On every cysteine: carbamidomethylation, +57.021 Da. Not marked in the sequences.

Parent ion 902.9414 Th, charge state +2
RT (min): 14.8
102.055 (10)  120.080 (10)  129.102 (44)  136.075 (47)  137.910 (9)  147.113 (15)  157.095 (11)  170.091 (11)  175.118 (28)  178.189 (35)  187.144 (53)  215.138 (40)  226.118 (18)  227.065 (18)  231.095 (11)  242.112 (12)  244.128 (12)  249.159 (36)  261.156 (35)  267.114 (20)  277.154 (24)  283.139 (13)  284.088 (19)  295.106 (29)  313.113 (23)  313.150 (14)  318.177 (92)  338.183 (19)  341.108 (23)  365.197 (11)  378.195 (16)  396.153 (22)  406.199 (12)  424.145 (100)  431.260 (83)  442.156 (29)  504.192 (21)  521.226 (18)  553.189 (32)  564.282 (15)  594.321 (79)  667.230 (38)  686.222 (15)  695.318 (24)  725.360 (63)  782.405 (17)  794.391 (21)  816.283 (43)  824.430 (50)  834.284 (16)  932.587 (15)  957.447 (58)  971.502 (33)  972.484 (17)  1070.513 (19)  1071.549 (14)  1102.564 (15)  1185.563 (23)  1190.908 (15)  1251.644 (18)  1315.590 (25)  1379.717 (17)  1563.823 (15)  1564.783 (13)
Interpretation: TIYLEDIYVMPEYR [99%]
Elemental formula: C84H125N17O25S | Error: -3.9 ppm | Bond coverage: 10 of 13 | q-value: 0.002 | Neutral mass: 1803.868 Da
Labelled peaks: 102.055 = E immonium, 136.075 = Y immonium, 175.118 = y1, 187.144 = a2, 215.138 = b2, 338.183 = y2, 378.195 = b3, 406.199 = internal YLE, 521.226 = internal YLED, 564.282 = y4, 695.318 = y5, 794.391 = y6, 957.447 = y7, 1070.513 = y8, 1185.563 = y9

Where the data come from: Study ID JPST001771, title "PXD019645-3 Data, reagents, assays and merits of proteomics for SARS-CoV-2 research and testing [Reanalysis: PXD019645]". Recorded for this sample: material: cells. The proteins underwent trypsin digestion. Measurements were performed with Orbitrap Fusion Lumos as the instrument.